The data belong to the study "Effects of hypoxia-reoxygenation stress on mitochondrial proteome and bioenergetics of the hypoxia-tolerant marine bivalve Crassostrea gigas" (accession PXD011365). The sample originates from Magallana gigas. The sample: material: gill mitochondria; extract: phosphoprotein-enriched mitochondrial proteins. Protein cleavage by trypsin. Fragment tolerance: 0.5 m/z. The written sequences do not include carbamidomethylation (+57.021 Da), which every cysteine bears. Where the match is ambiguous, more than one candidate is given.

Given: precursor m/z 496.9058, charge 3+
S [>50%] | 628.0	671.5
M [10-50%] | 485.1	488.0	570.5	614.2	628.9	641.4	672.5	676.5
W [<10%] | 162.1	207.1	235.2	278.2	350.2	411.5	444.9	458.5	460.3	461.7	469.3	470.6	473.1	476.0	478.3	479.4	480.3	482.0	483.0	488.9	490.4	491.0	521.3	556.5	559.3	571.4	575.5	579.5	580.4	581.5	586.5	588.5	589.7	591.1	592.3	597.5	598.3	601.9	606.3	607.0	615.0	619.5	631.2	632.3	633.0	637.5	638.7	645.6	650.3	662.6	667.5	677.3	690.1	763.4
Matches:
#1 FSDFTKLENEMK, 0.99
Modified residues: none | Calculated mass: 1487.6966 Da | Bond coverage: 7 of 11 | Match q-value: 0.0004 | Observed mass: 1487.696 Da | Stretches of unproven order: F4-K6, N9-E10, M11-K12
Marked peaks: 278.2 is y2, 521.3 is y4, 650.3 is y5, 763.4 is y6, 570.5 is y9 2+, 628.0 is y10 2+, 671.5 is y11 2+, 235.2 is b2, 350.2 is b3, 485.1 is b8 2+, 488.0 is y8-H2O 2+, 479.4 is b4-H2O, 207.1 is a2